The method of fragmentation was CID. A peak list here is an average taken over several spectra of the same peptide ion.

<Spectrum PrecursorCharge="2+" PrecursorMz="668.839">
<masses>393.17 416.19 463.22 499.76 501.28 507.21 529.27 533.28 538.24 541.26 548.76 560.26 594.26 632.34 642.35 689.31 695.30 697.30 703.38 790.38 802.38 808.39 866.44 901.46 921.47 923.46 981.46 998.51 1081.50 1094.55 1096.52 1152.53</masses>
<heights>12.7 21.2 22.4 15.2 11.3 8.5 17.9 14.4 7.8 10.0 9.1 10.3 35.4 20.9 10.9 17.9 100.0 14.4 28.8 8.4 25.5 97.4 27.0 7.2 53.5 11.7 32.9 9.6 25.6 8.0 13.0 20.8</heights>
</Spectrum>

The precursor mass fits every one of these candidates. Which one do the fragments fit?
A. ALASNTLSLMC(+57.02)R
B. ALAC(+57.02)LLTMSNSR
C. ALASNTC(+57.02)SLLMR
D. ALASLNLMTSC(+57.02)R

Final answer: B, ALAC(+57.02)LLTMSNSR. b and y ions matched to peaks: 3 for A, 11 for B, 3 for C and 3 for D.

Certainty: firm, 99%
What each peak is: 416.19 [b4+] | 463.22 [y4+] | 501.28 [a5+] | 529.27 [b5+] | 541.26 [y9++] | 594.26 [y5+] | 642.35 [b6+] | 695.30 [y6+] | 790.38 [y7-H2O+] | 808.39 [y7+] | 921.47 [y8+] | 1081.50 [y9+] | 1152.53 [y10+]